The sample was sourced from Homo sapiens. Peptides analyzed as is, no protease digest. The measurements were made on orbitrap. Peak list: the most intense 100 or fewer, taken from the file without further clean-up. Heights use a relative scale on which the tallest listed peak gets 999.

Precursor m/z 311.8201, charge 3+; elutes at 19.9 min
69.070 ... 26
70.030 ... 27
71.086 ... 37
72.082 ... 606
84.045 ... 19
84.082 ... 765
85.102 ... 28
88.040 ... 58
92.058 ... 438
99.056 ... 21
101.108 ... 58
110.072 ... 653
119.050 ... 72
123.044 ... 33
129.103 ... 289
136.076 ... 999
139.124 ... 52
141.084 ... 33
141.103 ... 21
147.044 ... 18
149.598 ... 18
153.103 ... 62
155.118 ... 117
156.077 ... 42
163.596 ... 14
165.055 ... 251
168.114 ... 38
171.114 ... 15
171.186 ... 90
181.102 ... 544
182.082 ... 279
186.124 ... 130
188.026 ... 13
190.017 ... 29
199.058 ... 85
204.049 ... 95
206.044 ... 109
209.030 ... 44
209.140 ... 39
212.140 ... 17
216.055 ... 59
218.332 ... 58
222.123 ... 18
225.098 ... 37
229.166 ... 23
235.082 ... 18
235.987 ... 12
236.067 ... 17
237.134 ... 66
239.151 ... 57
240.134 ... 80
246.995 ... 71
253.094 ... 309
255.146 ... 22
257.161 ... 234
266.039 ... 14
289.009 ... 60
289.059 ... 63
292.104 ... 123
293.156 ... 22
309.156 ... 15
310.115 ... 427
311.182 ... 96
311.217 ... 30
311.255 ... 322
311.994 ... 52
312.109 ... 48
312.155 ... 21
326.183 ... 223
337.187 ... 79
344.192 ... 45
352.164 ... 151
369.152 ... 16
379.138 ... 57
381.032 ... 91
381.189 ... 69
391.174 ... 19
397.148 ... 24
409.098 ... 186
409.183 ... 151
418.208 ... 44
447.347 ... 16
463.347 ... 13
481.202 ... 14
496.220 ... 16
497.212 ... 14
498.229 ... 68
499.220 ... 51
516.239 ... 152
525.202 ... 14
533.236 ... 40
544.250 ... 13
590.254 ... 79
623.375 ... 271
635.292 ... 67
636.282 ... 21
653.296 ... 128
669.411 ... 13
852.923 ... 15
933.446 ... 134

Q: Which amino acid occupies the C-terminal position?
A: Tyrosine, Y.

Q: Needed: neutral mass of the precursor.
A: With 1.00728 as the proton mass, (m/z − 1.00728) × 3 = 932.438 Da.

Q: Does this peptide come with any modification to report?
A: Nope.

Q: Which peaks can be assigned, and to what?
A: Imm-V (72.08) | Imm-K-NH3 (84.08) | Imm-D (88.04) | a1 (101.11) | Imm-H (110.07) | Imm-Y (136.08) | b4-H2O²⁺ (163.60) | b2-H2O (168.11) | y1 (182.08) | b2 (186.12) | a3 (229.17) | b3-H2O (239.15) | b3-NH3 (240.13) | b3 (257.16) | internal GDH (310.12) | b4-H2O (326.18) | b4 (344.19) | internal DHV (352.16) | internal SGDH (397.15) | internal GDHV (409.18) | y3 (418.21) | b6-H2O (498.23) | b6-NH3 (499.22) | b6 (516.24) | y4 (533.24) | y5 (590.25) | b7-H2O (635.29) | b7-NH3 (636.28) | b7 (653.30) | p (933.45)

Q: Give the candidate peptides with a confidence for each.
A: KGASGDHVY
ID confidence: 0.99
Next best: nothing close

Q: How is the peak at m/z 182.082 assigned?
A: You are looking at y1 at m/z 182.082, which corresponds to the last residue (Y), charge 1+.